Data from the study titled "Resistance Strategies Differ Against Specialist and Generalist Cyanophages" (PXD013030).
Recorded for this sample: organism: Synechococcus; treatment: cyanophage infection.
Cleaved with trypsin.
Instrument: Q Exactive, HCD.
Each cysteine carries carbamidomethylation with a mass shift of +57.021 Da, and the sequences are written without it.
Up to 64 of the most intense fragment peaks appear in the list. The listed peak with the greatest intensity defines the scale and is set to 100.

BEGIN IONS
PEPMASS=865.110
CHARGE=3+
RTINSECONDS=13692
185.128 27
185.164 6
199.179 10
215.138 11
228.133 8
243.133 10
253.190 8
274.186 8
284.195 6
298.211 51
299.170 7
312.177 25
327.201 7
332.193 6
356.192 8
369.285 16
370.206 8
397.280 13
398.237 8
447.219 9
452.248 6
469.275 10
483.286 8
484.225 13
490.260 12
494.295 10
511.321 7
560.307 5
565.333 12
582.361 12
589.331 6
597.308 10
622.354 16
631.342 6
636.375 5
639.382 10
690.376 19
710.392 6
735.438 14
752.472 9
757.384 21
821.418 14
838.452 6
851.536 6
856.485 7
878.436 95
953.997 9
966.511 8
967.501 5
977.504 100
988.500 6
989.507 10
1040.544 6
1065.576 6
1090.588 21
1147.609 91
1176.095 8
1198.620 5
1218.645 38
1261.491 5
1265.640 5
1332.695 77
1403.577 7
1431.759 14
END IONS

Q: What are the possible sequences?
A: {"IEGTNTAGEAIGLTAEVQQLLGDHR": 0.99}

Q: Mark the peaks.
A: y2 = 312.18 | y7-NH3 = 821.42 | y4 = 484.23 | a2 = 215.14 | y19 2+ = 989.51 | y5 = 597.31 | b2 = 243.13 | int. VQQL = 469.28 | y18 2+ = 954.00 | int. QQL = 370.21 | y8 = 966.51 | int. VQQ = 356.19 | y23 2+ = 1176.10 | y9 = 1065.58 | int. IGL = 284.20 | y7 = 838.45 | y6 = 710.39
Probable co-eluting peptide: IALVNAGIVGMTVSEVR, charge 2, m/z 864.98; its peaks: b2 = 185.13 | y2 = 274.19 | b3 = 298.21 | b4 = 397.28 | y4 = 490.26 | b5 = 511.32 | b6 = 582.36 | y5 = 589.33 | b7 = 639.38 | y6 = 690.38 | b9 = 851.54 | y8 = 878.44 | y9 = 977.50 | y10 = 1090.59 | y11 = 1147.61 | y12 = 1218.65 | y13 = 1332.70 | y14 = 1431.76